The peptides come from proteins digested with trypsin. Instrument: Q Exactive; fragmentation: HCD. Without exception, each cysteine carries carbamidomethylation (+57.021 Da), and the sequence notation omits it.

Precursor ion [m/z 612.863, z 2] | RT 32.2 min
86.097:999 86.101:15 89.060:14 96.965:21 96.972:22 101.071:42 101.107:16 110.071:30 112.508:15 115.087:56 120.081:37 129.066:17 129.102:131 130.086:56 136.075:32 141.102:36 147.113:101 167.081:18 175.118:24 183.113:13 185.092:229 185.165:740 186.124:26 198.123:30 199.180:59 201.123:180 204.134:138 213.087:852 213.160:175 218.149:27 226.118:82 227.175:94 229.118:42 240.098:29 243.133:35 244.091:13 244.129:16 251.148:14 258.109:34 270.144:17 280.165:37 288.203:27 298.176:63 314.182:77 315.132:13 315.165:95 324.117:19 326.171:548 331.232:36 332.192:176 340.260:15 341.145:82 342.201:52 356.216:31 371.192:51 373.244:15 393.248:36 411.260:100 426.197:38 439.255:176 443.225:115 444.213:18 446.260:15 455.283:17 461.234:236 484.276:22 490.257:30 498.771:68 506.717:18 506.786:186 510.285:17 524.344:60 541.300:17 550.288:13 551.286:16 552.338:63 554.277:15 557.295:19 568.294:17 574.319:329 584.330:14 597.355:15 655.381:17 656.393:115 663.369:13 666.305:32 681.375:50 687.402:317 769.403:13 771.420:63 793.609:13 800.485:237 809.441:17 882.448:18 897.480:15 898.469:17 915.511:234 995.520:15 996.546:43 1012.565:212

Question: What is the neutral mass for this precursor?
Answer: It comes to 1223.711 Da, via (m/z − 1.00728) × 2.

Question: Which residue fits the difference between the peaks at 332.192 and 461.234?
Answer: Taking the difference yields 129.042, in agreement with glutamate (E), residue mass 129.043.

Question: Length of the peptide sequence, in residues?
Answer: 11 residues in total.

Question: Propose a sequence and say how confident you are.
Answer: IVPDILLEQGK - 0.99

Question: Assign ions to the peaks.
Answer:
ion	m/z
imm. L/I	86.097
imm. Q	101.071
imm. K	101.107
y1-H2O+	129.102
y1-NH3+	130.086
y1+	147.113
internal PD-CO	185.092
a2+	185.165
y2-H2O+	186.124
internal IL-CO	199.180
internal DI-CO	201.123
y2+	204.134
internal PD	213.087
b2+	213.160
internal IL	227.175
internal DI	229.118
internal EQ-H2O	240.098
internal LE	243.133
internal EQ	258.109
y3-H2O+	314.182
y3-NH3+	315.165
internal PDI	326.171
y3+	332.192
internal ILL	340.260
internal DIL	342.201
internal LLE	356.216
internal LEQ	371.192
internal PDIL	439.255
y4-H2O+	443.225
y4-NH3+	444.213
internal DILL	455.283
y4+	461.234
internal LLEQ	484.276
y9++	506.786
internal PDILL	552.338
y5-NH3+	557.295
y5+	574.319
internal PDILLE	681.375
y6+	687.402
y7+	800.485
y8+	915.511
y9+	1012.565

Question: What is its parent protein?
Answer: Citrate synthase (Csl, Q80X68), residues 383 to 393.

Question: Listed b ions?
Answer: b2.

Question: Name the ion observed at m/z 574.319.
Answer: m/z 574.319 corresponds to y5+, i.e. the last 5 residues (LEQGK), charge 1+.